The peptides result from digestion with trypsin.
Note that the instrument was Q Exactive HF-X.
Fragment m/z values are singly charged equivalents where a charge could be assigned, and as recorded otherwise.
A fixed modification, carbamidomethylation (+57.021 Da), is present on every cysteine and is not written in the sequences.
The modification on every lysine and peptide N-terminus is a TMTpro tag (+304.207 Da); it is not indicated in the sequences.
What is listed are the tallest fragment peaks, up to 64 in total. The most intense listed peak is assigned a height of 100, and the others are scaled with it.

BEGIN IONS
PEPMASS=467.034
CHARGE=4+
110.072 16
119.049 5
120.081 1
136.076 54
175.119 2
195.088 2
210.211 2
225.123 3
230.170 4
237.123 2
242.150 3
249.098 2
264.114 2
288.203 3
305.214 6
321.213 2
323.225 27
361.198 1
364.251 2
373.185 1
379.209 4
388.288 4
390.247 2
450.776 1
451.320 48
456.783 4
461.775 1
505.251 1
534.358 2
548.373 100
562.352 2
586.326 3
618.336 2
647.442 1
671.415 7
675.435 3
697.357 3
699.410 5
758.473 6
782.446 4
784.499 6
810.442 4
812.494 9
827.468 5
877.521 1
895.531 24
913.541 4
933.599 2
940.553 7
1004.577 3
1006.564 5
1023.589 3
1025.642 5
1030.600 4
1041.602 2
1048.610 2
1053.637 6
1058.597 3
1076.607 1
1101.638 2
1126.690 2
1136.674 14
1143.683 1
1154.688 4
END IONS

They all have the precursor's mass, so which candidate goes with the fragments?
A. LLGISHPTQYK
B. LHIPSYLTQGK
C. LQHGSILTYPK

Answer: C
Series b and y, matched ions: 3 for A, 1 for B and 6 for C.

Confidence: near certain
Marked peaks:
| m/z | ion |
|---|---|
| 110.072 | imm(H) |
| 136.076 | imm(Y) |
| 195.088 | internal-HG |
| 305.214 | whole tag |
| 451.320 | y1 |
| 461.775 | b6-H2O(2+) |
| 548.373 | y2 |
| 810.442 | b5-NH3 |
| 827.468 | b5 |
| 940.553 | b6 |
| 1025.642 | a7 |
| 1053.637 | b7 |
| 1126.690 | a8 |
| 1136.674 | b8-H2O |
| 1154.688 | b8 |